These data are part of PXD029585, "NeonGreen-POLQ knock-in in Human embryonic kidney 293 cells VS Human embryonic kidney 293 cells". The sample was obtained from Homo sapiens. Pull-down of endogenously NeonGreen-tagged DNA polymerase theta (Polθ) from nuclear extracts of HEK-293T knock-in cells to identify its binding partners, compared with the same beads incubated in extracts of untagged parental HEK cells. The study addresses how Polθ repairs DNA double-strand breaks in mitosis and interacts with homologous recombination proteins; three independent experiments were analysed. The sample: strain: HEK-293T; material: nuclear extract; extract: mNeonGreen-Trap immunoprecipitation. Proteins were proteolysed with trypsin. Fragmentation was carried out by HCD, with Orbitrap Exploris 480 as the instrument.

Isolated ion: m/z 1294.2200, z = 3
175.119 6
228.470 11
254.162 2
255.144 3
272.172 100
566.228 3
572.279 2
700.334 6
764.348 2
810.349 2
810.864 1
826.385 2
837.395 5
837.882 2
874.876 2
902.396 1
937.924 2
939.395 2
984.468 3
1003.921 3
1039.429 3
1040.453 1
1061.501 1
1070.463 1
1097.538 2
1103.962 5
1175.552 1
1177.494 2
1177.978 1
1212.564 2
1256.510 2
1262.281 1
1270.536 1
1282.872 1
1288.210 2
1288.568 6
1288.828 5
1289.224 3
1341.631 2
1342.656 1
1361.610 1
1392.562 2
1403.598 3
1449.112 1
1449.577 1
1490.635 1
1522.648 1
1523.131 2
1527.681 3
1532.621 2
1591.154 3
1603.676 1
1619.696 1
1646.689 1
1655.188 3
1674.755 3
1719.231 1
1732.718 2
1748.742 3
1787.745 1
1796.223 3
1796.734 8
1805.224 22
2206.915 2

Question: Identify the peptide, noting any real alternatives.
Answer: KSSVMRENENGEEEEEEAEFGEEDLFHQQGDPR
Match probability: 0.99

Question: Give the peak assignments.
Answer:
272.172,y2
1805.224,b31^2
1796.734,b31-NH3^2
175.119,y1
700.334,y6
1288.568,precursor-NH3^3
837.395,y7
1103.962,b19^2
1674.755,y14
1527.681,y13
1591.154,b27^2
1039.429,b18^2
984.468,y8
255.144,y2-NH3
1796.223,b31-H2O^2
1003.921,b17^2
1655.188,b28^2
1748.742,b15
572.279,y5
1097.538,y9
1177.494,b20^2
1288.210,precursor-H2O^3
1523.131,y26-H2O^2
837.882,y14^2
937.924,y16^2
810.349,b14^2
939.395,b16^2
1392.562,b24^2
254.162,y2-H2O
874.876,b15^2
1341.631,y11
2206.915,b19
764.348,y13^2
1212.564,y10
902.396,y15^2
1061.501,b9
1490.635,b13
1719.231,b29^2
1646.689,b28-NH3^2
1270.536,b22^2
1619.696,b14
1361.610,b12
1175.552,b10
1449.112,b25^2
1522.648,b26^2

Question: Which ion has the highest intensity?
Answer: The annotation at m/z 272.172 is y2, which stands for the last 2 residues (PR), charge 1+.